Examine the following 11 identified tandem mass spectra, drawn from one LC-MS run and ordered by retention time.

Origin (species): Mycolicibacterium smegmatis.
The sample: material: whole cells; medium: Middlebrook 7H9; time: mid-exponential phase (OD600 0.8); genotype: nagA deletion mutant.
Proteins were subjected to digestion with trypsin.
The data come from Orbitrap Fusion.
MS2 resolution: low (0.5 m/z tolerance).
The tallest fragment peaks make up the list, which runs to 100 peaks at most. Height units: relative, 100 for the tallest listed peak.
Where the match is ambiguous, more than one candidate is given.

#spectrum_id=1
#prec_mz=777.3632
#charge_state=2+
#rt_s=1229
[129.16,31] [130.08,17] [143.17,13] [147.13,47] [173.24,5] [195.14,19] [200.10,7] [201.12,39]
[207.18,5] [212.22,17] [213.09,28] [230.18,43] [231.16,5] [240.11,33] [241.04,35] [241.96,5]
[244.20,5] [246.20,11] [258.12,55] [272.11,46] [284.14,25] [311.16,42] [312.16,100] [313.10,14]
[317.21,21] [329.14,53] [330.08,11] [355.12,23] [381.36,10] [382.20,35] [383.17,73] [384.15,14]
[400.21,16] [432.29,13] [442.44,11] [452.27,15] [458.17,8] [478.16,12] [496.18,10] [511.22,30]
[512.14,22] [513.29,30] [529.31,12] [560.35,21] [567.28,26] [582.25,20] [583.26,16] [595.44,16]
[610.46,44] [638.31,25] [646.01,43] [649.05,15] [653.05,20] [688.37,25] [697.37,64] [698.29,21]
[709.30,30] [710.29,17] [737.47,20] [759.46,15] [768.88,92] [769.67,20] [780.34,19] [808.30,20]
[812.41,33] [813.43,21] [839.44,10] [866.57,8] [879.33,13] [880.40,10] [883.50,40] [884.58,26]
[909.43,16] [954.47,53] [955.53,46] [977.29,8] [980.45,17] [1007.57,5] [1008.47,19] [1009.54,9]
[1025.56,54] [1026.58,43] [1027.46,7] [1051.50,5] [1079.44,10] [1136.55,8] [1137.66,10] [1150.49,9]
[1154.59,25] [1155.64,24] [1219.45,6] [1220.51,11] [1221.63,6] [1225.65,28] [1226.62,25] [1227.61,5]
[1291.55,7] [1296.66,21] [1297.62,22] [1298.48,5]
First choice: QEAAEAAADHQDAVK
Certainty: 99%
Next best: nothing close
Chemical formula: C63H100N20O26; Calculated mass: 1552.7118 Da
Fragment assignments: 129.16: y(1)-H2O | 147.13: y(1) | 230.18: a(2) | 240.11: b(2)-H2O | 241.04: b(2)-NH3 | 246.20: y(2) | 258.12: b(2) | 311.16: b(3)-H2O | 312.16: b(3)-NH3 | 317.21: y(3) | 329.14: b(3) | 382.20: b(4)-H2O | 383.17: b(4)-NH3 | 384.15: b(4)-NH3 isotope | 400.21: b(4) | 432.29: y(4) | 442.44: y(8) 2+ | 511.22: b(5)-H2O | 513.29: y(10) 2+ | 529.31: b(5) | 560.35: y(5) | 582.25: b(6)-H2O | 649.05: y(13) 2+ | 697.37: y(6) | 698.29: y(6) isotope | 812.41: y(7) | 813.43: y(7) isotope | 839.44: b(9)-H2O | 883.50: y(8) | 884.58: y(8) isotope | 954.47: y(9) | 977.29: b(10)-NH3 | 1007.57: y(10)-H2O | 1008.47: y(10)-NH3 | 1009.54: y(10)-NH3 isotope | 1025.56: y(10) | 1026.58: y(10) isotope | 1136.55: y(11)-H2O | 1154.59: y(11) | 1219.45: b(12)-H2O | 1220.51: b(12)-NH3 | 1221.63: b(12)-NH3 isotope | 1225.65: y(12) | 1226.62: y(12) isotope | 1291.55: b(13)-NH3 | 1296.66: y(13)

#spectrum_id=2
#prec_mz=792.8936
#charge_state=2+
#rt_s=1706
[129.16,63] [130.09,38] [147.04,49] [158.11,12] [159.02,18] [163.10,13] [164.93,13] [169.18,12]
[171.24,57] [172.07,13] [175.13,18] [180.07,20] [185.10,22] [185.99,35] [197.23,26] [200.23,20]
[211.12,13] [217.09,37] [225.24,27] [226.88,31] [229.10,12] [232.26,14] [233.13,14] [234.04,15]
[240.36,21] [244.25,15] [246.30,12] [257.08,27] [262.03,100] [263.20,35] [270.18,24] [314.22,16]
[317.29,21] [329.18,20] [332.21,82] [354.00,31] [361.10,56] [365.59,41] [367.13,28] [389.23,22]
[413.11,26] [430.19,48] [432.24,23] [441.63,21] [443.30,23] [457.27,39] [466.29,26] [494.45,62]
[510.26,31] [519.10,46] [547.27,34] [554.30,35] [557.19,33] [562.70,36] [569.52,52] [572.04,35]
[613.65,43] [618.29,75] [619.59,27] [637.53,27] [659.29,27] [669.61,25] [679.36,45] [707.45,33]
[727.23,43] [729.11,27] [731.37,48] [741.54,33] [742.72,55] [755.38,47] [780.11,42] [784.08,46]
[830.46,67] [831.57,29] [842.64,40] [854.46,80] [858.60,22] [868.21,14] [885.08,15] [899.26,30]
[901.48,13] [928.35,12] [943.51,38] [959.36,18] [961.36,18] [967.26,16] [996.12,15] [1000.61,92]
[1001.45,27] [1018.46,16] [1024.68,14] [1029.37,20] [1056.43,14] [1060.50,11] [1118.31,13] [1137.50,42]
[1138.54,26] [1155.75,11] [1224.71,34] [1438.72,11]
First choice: TC[Carbamidomethyl]VSHGIVLGNDGQK
Certainty: 99%
Next best: nothing close
Chemical formula: C65H109N21O23S; Calculated mass: 1583.7726 Da; Species: Mycolicibacterium smegmatis
Fragment assignments: 129.16: y(1)-H2O | 147.04: y(1) | 234.04: a(2) | 257.08: y(2)-H2O | 262.03: b(2) | 314.22: y(3)-H2O | 332.21: y(3) | 361.10: b(3) | 430.19: b(4)-H2O | 569.52: y(11) 2+ | 618.29: y(6) | 731.37: y(7) | 755.38: b(7) | 784.08: p-H2O 2+ | 830.46: y(8) | 831.57: y(8) isotope | 854.46: b(8) | 943.51: y(9) | 1000.61: y(10) | 1001.45: y(10) isotope | 1024.68: b(10) | 1137.50: y(11) | 1224.71: y(12) | 1438.72: b(14)

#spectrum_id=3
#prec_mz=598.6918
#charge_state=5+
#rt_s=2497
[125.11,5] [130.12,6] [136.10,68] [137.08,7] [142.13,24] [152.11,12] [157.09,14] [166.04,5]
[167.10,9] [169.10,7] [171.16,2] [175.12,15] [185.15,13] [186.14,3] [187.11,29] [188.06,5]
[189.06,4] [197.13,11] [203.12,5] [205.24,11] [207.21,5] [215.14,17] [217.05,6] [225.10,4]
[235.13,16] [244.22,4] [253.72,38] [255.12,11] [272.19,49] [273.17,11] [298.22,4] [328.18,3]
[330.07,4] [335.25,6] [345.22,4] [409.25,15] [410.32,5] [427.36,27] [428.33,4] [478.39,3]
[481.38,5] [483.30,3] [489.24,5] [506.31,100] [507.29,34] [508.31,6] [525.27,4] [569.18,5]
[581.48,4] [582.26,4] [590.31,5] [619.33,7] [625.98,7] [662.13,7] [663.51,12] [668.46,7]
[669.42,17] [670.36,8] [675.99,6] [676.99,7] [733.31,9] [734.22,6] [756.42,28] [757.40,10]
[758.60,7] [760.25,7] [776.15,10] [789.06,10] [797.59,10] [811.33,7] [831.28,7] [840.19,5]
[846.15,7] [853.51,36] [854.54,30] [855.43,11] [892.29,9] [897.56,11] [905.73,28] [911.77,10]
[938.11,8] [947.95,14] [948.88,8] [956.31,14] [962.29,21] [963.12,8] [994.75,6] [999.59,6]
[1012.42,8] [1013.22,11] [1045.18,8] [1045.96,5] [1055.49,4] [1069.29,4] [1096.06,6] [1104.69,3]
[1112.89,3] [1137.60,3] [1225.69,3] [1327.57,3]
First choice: LTTDQLDGFRQEHSHSGGGLPSYPHPR
Certainty: 99%
Next best: nothing close
Chemical formula: C129H193N41O42; Calculated mass: 2988.4227 Da; Species: Mycolicibacterium smegmatis
Fragment assignments: 136.10: immonium Y | 157.09: y(1)-H2O | 175.12: y(1) | 187.11: a(2) | 197.13: b(2)-H2O | 205.24: y(3) 2+ | 215.14: b(2) | 253.72: y(4) 2+ | 255.12: y(2)-NH3 | 272.19: y(2) | 298.22: b(3)-H2O | 335.25: y(5) 2+ | 409.25: y(3) | 410.32: y(3) isotope | 427.36: y(7) 2+ | 489.24: y(4)-NH3 | 506.31: y(4) | 507.29: y(4) isotope | 669.42: y(5) | 670.36: y(5) isotope | 756.42: y(6) | 757.40: y(6) isotope | 853.51: y(7) | 892.29: y(24) 3+ | 1012.42: b(19) 2+ | 1137.60: y(11)

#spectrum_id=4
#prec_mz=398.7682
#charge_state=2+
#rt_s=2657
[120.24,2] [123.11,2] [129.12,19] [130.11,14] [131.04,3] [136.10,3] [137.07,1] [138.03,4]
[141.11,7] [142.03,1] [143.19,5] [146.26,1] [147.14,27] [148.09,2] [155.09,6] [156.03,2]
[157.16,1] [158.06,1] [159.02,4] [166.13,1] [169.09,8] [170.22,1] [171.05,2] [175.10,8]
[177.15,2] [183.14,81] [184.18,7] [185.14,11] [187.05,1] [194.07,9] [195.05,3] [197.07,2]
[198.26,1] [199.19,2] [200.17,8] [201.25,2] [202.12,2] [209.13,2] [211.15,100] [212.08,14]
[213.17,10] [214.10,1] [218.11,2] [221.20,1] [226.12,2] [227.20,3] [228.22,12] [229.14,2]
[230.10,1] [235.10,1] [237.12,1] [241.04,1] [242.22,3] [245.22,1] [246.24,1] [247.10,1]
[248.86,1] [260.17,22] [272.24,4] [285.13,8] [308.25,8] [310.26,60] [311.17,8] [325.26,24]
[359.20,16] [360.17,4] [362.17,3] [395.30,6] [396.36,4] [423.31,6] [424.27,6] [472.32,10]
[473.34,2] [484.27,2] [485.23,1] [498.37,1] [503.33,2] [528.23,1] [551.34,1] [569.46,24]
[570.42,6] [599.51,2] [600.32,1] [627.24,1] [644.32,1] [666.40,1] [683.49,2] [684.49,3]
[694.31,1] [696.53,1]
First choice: LNPLVIK
Certainty: 99%
Next best: nothing close
Chemical formula: C38H69N9O9; Calculated mass: 795.5218 Da; Species: Mycolicibacterium smegmatis
Fragment assignments: 129.12: y(1)-H2O | 147.14: y(1) | 200.17: a(2) | 211.15: b(2)-NH3 | 228.22: b(2) | 242.22: y(2)-H2O | 260.17: y(2) | 308.25: b(3)-NH3 | 325.26: b(3) | 359.20: y(3) | 360.17: y(3) isotope | 472.32: y(4) | 473.34: y(4) isotope | 569.46: y(5) | 570.42: y(5) isotope

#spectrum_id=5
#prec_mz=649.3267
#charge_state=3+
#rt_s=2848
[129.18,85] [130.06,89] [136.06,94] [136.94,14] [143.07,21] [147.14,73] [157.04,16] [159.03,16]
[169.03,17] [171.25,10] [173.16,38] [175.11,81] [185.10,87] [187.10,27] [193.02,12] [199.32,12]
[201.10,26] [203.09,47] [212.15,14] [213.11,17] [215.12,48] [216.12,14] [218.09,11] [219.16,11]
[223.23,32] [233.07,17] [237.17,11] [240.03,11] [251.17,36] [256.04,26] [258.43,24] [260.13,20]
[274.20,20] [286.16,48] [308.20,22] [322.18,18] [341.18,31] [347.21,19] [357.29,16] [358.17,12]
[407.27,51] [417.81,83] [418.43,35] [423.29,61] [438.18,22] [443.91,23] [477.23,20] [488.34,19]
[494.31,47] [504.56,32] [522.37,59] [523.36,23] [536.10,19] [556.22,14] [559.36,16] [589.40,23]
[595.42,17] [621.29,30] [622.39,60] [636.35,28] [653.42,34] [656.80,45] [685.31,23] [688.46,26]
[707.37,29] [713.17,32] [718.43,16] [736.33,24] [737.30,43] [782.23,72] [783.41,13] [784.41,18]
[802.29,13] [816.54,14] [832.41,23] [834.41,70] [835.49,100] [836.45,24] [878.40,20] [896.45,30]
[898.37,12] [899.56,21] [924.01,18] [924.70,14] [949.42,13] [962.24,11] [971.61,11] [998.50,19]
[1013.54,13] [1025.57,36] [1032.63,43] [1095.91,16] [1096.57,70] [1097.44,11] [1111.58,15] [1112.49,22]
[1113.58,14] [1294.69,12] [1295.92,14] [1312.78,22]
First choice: VDAVHIAEYNPDKFAEK
Certainty: 99%
Next best: nothing close
Chemical formula: C88H132N22O28; Calculated mass: 1944.9581 Da; Species: Mycolicibacterium smegmatis
Fragment assignments: 129.18: y(1)-H2O | 136.06: immonium Y | 147.14: y(1) | 187.10: a(2) | 215.12: b(2) | 286.16: b(3) | 347.21: y(3) | 418.43: b(8) 2+ | 477.23: y(4)-NH3 | 494.31: y(4) | 522.37: b(5) | 523.36: b(5) isotope | 556.22: y(9) 2+ | 621.29: y(10) 2+ | 622.39: y(5) | 656.80: y(11) 2+ | 713.17: y(12) 2+ | 737.30: y(6) | 834.41: y(7) | 835.49: b(8) | 836.45: b(8) isotope | 924.01: y(16) 2+ | 998.50: b(9) | 1111.58: y(9) | 1112.49: b(10) | 1113.58: b(10) isotope

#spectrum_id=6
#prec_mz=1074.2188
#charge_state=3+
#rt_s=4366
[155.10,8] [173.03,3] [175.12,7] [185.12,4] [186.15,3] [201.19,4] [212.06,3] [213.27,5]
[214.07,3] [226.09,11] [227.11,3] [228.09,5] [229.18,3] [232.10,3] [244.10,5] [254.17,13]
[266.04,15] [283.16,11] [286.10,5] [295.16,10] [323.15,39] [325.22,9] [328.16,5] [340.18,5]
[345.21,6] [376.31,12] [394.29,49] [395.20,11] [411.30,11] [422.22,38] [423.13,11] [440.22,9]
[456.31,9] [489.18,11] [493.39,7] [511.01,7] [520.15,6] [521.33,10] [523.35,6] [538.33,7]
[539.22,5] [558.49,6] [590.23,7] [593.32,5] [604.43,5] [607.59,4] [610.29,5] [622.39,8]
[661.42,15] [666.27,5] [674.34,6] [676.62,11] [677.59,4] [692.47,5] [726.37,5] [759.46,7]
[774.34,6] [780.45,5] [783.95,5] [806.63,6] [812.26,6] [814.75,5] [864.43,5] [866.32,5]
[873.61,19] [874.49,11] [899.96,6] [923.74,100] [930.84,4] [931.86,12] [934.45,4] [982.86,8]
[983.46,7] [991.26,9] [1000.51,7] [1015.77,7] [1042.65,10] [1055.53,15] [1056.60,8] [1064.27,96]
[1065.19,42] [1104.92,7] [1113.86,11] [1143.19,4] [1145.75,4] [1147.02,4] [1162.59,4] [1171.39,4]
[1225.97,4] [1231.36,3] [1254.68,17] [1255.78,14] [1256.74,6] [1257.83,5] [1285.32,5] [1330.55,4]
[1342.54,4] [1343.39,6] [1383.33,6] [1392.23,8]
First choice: QGPGVVTAGDIVPPAGVTVHNPDMHIATLNDK
Certainty: 99%
Next best: nothing close
Chemical formula: C140H226N40O45S; Calculated mass: 3219.6346 Da; Species: Mycolicibacterium smegmatis
Fragment assignments: 283.16: b(3) | 323.15: b(4)-NH3 | 340.18: b(4) | 376.31: y(3) | 411.30: a(5) | 422.22: b(5)-NH3 | 423.13: b(5)-NH3 isotope | 456.31: y(8) 2+ | 489.18: y(4) | 521.33: b(6)-NH3 | 538.33: b(6) | 622.39: b(7)-NH3 | 661.42: y(6) | 692.47: b(8)-H2O | 864.43: b(10)-H2O | 931.86: y(17) 2+ | 1042.65: y(9) | 1064.27: y(20) 2+ | 1113.86: y(21) 2+ | 1254.68: y(11) | 1255.78: y(11) isotope

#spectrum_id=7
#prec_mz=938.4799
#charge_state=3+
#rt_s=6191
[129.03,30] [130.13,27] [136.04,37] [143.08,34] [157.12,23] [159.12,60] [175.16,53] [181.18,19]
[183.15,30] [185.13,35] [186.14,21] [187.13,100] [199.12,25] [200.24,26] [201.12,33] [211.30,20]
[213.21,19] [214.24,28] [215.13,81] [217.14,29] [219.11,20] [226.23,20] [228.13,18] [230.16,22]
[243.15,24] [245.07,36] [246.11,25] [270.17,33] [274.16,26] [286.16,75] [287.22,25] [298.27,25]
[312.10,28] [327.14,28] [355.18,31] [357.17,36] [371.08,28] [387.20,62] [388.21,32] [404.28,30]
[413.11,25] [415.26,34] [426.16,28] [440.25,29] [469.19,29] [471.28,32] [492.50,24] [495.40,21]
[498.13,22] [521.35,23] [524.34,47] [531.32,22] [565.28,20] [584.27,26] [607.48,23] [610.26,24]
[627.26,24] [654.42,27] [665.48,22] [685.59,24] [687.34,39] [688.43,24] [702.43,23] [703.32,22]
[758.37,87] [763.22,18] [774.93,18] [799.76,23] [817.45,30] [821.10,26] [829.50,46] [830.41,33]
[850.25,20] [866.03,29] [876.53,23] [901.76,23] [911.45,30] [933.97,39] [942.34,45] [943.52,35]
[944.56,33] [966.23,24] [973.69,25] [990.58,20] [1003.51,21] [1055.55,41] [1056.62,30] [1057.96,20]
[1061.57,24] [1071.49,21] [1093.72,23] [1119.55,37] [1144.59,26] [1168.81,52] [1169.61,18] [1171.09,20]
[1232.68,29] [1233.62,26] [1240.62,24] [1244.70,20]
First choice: DVAATGNAAIGLSM[Oxidation]AGSAALILAAYHPDR
Certainty: 99%
Next best: nothing close
Chemical formula: C121H197N35O40S; Calculated mass: 2812.4178 Da; Species: Mycolicibacterium smegmatis
Fragment assignments: 136.04: immonium Y | 157.12: y(1)-H2O | 175.16: y(1) | 187.13: a(2) | 215.13: b(2) | 286.16: b(3) | 357.17: b(4) | 387.20: y(3) | 415.26: y(7) 2+ | 440.25: b(5)-H2O | 524.34: y(4) | 687.34: y(5) | 758.37: y(6) | 829.50: y(7) | 1055.55: y(9) | 1056.62: y(9) isotope | 1168.81: y(10) | 1169.61: y(10) isotope

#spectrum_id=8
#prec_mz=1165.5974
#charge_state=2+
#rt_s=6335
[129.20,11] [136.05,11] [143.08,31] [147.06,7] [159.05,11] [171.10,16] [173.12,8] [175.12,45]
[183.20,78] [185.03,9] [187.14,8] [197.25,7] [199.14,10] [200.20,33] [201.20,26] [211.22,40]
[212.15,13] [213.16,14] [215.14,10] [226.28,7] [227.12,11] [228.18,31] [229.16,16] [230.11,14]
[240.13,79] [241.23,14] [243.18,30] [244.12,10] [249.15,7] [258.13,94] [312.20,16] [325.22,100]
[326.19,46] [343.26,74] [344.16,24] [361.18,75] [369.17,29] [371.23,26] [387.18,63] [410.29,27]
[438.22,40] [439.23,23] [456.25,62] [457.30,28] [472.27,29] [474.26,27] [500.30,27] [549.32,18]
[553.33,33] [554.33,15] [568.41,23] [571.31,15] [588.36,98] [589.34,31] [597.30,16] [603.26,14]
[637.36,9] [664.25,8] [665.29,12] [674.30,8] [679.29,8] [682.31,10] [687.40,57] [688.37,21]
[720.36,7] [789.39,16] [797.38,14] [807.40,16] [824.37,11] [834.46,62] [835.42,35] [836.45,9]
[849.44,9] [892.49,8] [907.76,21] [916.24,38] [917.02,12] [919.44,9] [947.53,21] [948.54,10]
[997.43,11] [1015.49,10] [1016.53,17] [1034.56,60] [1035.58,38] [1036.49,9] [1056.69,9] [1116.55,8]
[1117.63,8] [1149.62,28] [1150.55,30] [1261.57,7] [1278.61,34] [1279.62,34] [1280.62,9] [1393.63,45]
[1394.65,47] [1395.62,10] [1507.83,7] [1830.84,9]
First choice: LSGLEPLNIDEDSLFVNIGER
Certainty: 99%
Next best: nothing close
Chemical formula: C102H164N26O36; Calculated mass: 2329.1802 Da; Species: Mycolicibacterium smegmatis
Fragment assignments: 173.12: a(2) | 175.12: y(1) | 183.20: b(2)-H2O | 240.13: b(3)-H2O | 258.13: b(3) | 361.18: y(3) | 371.23: b(4) | 456.25: y(4)-H2O | 472.27: a(5) | 474.26: y(4) | 500.30: b(5) | 571.31: y(5)-NH3 | 588.36: y(5) | 589.34: y(5) isotope | 597.30: b(6) | 687.40: y(6) | 688.37: y(6) isotope | 807.40: b(8)-NH3 | 824.37: b(8) | 834.46: y(7) | 835.42: y(7) isotope | 916.24: y(16) 2+ | 919.44: b(9)-H2O | 947.53: y(8) | 948.54: y(8) isotope | 1016.53: y(9)-H2O | 1034.56: y(9) | 1035.58: y(9) isotope | 1056.69: y(19)-H2O 2+ | 1149.62: y(10) | 1261.57: y(11)-NH3 | 1278.61: y(11) | 1279.62: y(11) isotope | 1393.63: y(12) | 1394.65: y(12) isotope | 1830.84: y(16)

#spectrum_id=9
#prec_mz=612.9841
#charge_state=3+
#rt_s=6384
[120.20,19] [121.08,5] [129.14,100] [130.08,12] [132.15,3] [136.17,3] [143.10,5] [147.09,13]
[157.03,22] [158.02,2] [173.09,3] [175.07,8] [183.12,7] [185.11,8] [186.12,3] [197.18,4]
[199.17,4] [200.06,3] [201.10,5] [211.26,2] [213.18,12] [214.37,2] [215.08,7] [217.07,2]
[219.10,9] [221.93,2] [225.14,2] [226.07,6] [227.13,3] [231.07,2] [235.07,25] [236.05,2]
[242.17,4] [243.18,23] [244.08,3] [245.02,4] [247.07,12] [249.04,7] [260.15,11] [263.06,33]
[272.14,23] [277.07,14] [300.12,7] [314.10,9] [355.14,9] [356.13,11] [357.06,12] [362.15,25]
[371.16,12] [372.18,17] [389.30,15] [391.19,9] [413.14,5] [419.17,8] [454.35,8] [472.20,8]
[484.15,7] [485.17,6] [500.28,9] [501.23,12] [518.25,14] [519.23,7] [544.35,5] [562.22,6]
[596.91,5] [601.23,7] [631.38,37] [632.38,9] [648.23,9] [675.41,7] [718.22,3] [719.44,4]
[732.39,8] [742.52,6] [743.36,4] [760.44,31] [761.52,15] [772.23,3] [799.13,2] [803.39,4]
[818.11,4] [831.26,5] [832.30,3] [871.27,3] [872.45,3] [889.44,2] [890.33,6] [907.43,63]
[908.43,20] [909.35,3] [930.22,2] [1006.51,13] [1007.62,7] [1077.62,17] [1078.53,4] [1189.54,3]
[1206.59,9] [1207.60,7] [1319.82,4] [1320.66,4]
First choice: GVDFVIEAVFENQELK
Certainty: 99%
Next best: nothing close
Chemical formula: C84H129N19O27; Calculated mass: 1835.9305 Da; Species: Mycolicibacterium smegmatis
Fragment assignments: 120.20: immonium F | 129.14: a(2) or y(1)-H2O | 147.09: y(1) | 157.03: b(2) | 242.17: y(2)-H2O | 243.18: y(2)-NH3 | 260.15: y(2) | 272.14: b(3) | 371.16: y(3)-H2O | 389.30: y(3) | 391.19: a(4) | 419.17: b(4) | 500.28: b(5)-H2O or y(4)-NH3 | 518.25: b(5) | 631.38: y(5) or b(6) | 732.39: a(7) | 760.44: y(6) or b(7) | 889.44: y(7)-H2O | 907.43: y(7) | 908.43: y(7) isotope | 1006.51: y(8) | 1007.62: y(8) isotope | 1077.62: y(9) or b(10) | 1206.59: y(10) or b(11) | 1319.82: y(11)

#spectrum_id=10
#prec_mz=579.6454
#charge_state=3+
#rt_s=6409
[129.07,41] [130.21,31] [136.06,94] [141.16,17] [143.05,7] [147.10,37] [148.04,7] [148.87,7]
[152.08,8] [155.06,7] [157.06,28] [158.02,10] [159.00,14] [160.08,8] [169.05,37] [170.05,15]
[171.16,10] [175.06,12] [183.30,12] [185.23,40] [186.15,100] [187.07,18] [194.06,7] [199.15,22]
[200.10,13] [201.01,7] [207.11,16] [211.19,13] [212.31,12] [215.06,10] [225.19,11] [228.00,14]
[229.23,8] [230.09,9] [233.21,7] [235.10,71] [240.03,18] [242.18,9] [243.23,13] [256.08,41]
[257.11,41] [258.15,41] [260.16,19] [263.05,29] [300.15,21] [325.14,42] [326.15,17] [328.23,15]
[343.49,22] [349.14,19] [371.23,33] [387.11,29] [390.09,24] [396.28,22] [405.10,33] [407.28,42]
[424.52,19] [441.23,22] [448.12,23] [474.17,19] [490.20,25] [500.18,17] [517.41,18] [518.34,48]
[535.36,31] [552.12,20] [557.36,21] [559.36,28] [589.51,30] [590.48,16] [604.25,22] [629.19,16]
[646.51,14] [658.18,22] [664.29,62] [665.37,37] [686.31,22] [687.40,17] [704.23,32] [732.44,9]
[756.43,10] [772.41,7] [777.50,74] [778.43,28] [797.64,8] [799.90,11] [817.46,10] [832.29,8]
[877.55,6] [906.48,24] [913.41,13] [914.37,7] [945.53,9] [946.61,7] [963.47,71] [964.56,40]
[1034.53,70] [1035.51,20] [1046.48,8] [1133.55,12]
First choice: GQALAYVAGEIEQFIK
Certainty: 99%
Next best: nothing close
Chemical formula: C80H125N19O24; Calculated mass: 1735.9145 Da; Species: Mycolicibacterium smegmatis
Fragment assignments: 129.07: y(1)-H2O | 136.06: immonium Y | 147.10: y(1) | 169.05: b(2)-NH3 | 186.15: b(2) | 242.18: y(2)-H2O | 257.11: b(3) | 260.16: y(2) | 407.28: y(3) | 441.23: b(5) | 535.36: y(4) | 604.25: b(6) | 664.29: y(5) | 686.31: b(7)-NH3 | 756.43: b(8)-H2O | 777.50: y(6) | 778.43: y(6) isotope | 906.48: y(7) | 963.47: y(8) | 964.56: y(8) isotope | 1034.53: y(9) | 1035.51: y(9) isotope | 1133.55: y(10)

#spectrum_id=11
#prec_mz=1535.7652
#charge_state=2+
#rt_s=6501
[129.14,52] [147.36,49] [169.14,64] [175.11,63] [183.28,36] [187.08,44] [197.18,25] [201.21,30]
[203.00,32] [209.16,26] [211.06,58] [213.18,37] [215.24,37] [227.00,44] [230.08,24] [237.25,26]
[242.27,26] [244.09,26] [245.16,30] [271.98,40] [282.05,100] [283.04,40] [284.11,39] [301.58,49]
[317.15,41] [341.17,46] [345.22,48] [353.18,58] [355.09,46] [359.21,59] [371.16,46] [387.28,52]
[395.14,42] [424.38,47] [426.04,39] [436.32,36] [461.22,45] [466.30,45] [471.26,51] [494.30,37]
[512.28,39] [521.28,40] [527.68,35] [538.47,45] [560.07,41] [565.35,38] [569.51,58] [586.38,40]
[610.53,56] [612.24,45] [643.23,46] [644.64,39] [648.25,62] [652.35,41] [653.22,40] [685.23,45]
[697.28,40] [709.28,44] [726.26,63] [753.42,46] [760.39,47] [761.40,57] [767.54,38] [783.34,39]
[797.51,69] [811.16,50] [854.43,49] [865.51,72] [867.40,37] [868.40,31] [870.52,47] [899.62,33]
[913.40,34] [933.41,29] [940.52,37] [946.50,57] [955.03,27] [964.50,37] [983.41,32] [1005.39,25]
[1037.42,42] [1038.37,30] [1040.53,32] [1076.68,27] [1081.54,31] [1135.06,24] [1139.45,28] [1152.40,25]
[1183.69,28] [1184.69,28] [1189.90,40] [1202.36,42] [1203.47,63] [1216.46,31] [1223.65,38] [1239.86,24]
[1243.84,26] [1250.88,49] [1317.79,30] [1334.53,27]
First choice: AMVPALLGQEASAVVSVPYFWSDQYDVK
Certainty: 90%
Next best: nothing close
Chemical formula: C142H212N32O42S; Calculated mass: 3069.5158 Da; Species: Mycolicibacterium smegmatis
Fragment assignments: 129.14: y(1)-H2O | 175.11: a(2) | 203.00: b(2) | 565.35: b(6)-H2O | 652.35: y(5) | 753.42: b(8) | 767.54: y(6) | 854.43: y(7) | 1040.53: y(8) | 1081.54: b(11) | 1239.86: b(13)